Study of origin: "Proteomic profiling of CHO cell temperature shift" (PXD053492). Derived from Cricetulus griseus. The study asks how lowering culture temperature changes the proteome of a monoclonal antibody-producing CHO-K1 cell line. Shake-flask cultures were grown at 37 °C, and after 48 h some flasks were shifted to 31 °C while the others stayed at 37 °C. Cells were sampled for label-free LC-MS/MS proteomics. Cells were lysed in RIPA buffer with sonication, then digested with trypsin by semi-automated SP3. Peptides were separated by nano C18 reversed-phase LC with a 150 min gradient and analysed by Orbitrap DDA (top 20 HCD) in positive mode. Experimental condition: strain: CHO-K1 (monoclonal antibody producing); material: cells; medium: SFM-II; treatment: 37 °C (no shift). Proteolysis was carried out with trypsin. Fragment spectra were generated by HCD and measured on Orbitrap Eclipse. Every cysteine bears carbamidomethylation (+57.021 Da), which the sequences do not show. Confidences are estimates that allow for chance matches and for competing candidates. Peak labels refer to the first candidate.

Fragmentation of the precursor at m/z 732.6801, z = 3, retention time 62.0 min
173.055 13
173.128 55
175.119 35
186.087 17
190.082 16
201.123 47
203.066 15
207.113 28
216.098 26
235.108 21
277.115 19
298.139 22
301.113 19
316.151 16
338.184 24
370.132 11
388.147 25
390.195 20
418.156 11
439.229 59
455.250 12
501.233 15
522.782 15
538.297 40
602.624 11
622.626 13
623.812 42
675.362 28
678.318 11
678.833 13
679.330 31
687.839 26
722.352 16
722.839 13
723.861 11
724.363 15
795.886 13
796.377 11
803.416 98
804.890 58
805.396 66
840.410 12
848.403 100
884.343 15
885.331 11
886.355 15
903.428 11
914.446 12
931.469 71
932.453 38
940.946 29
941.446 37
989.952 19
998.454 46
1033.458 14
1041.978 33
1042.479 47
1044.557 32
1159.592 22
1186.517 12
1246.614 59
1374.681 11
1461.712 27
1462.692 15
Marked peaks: 175.119 -> y1 +R, 338.184 -> y2 +Y, 439.229 -> y3 +T, 538.297 -> y4 +V, 675.362 -> y5 +H, 803.416 -> y7 +AG, 931.469 -> y8 +Q, 1044.557 -> y9 +L, 522.782 -> y9 2+, 1159.592 -> y10 +D, 1246.614 -> y11 +S, 623.812 -> y11 2+, 1374.681 -> y12 +Q, 687.839 -> y12 2+, 1461.712 -> y13 +S, 804.890 -> y14 2+ +F, 848.403 -> y15 2+ +S, 940.946 -> y17 2+ +GQ, 998.454 -> y18 2+ +D, 1041.978 -> y19 2+ +S, 201.123 -> b2 +LS, 316.151 -> b3 +D, 501.233 -> b5 +GQ, 914.446 -> y8-NH3, 678.833 -> y12-H2O 2+, 679.330 -> y12-NH3 2+, 722.352 -> y13-H2O 2+, 722.839 -> y13-NH3 2+, 795.886 -> y14-H2O 2+, 796.377 -> y14-NH3 2+, 903.428 -> y16-H2O 2+, 989.952 -> y18-NH3 2+, 1033.458 -> y19-NH3 2+, 298.139 -> b3-H2O, 173.128 -> a2, 173.055 -> internal DG, 186.087 -> internal GQ, 203.066 -> internal SD, 207.113 -> internal SF-CO, 216.098 -> internal QS, 235.108 -> internal SF, 301.113 -> internal DGQ, 388.147 -> internal SDGQ, 418.156 -> internal SQSD, 805.396 -> y14 2+ M+1, 941.446 -> y17 2+ M+1, 1042.479 -> y19 2+ M+1
Ranking:
1) LSDGQSFSQSDLQAGHVTYR - very strong
Chemical formula: C93H142N28O34; Calculated monoisotopic mass: 2195.0243 Da; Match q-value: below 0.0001; Neutral mass: 2195.018 Da; Residues whose order the peaks leave open: G4-Q5, A14-G15